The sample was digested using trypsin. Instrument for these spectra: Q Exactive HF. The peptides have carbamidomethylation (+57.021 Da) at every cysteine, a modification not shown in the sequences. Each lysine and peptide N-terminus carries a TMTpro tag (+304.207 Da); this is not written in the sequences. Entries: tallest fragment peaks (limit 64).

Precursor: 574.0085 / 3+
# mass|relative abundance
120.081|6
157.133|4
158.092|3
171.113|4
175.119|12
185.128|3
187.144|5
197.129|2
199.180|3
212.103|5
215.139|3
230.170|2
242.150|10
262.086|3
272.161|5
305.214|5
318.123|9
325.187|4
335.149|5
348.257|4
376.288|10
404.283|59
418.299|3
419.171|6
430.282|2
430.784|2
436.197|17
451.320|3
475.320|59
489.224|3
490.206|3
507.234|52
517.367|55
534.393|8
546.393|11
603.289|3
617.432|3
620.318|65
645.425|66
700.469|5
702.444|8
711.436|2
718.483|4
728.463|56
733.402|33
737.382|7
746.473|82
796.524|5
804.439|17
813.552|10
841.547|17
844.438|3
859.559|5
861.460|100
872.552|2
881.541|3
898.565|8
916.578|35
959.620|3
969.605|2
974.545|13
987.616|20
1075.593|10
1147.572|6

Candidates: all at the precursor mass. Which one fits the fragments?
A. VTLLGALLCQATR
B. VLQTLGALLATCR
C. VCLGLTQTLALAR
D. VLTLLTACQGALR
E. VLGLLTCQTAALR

Candidate B: VLQTLGALLATCR. Count the b and y ions that match: 4 for A, 17 for B, 3 for C, 3 for D and 4 for E.

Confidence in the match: very high
Assignments:
| m/z | ion |
|---|---|
| 157.133 | internal-AL-CO |
| 158.092 | y1-NH3 |
| 171.113 | internal-LG |
| 175.119 | y1 |
| 185.128 | internal-AL |
| 187.144 | internal-TL-CO |
| 197.129 | internal-TL-H2O |
| 215.139 | internal-TL |
| 242.150 | internal-LQ |
| 262.086 | internal-TC |
| 272.161 | internal-TLG |
| 305.214 | cleaved tag |
| 318.123 | y2-NH3 |
| 335.149 | y2 |
| 376.288 | a1 |
| 404.283 | b1 |
| 419.171 | y3-NH3 |
| 436.197 | y3 |
| 489.224 | y4-H2O |
| 490.206 | y4-NH3 |
| 507.234 | y4 |
| 517.367 | b2 |
| 603.289 | y5-NH3 |
| 617.432 | a3 |
| 620.318 | y5 |
| 645.425 | b3 |
| 718.483 | a4 |
| 728.463 | b4-H2O |
| 733.402 | y6 |
| 746.473 | b4 |
| 804.439 | y7 |
| 841.547 | b5-H2O |
| 844.438 | y8-NH3 |
| 859.559 | b5 |
| 861.460 | y8 |
| 898.565 | b6-H2O |
| 916.578 | b6 |
| 959.620 | a7 |
| 969.605 | b7-H2O |
| 974.545 | y9 |
| 987.616 | b7 |
| 1075.593 | y10 |